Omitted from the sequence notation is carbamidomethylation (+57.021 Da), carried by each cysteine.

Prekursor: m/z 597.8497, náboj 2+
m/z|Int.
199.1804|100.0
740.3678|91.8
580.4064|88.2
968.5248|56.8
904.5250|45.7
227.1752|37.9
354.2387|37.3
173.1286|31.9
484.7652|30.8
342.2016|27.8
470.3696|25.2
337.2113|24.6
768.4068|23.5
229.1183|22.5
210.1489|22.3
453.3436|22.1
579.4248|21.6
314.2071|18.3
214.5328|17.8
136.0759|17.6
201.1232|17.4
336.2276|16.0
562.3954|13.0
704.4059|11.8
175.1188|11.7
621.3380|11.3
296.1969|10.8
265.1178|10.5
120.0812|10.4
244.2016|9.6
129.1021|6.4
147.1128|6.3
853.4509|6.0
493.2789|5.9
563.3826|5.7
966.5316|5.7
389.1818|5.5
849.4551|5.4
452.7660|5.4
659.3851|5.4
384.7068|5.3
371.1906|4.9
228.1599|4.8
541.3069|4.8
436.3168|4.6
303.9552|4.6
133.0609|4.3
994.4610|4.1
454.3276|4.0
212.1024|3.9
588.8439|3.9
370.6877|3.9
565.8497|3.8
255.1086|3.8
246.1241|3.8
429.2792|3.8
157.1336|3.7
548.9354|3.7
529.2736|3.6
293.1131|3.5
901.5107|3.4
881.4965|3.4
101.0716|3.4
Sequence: LISLFQAM(+15.99)KK (0.99)
Mods: oxidation on M8
Protein: Plectin (Plec, Q9QXS1)
Residues: 4166-4175
Neutral mass: 1193.685 Da
Stretches of unproven order: A7-K9
Ion assignments:
147.11 → y1
493.28 → y4
621.34 → y5
768.41 → y6
384.71 → y6^2
881.50 → y7
968.52 → y8
484.77 → y8^2
541.31 → y9^2
227.18 → b2
314.21 → b3
129.10 → y1-18
429.28 → y4-64
704.41 → y6-64
904.53 → y8-64
452.77 → y8-64^2
296.20 → b3-18
199.18 → a2
565.85 → prec-64^2
588.84 → prec-18^2
101.07 → imm Q
120.08 → imm F
Looks chimeric with: IDIIPNPQER (2+), giving y1 175.12, b2 229.12, b3 342.20, y4 529.27, y6 740.37, y7 853.45, y8 966.53

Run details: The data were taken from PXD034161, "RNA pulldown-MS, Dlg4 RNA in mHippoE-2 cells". Sample species: Mus musculus. The peptides come from proteins digested with trypsin. Instrument of acquisition: Q Exactive HF.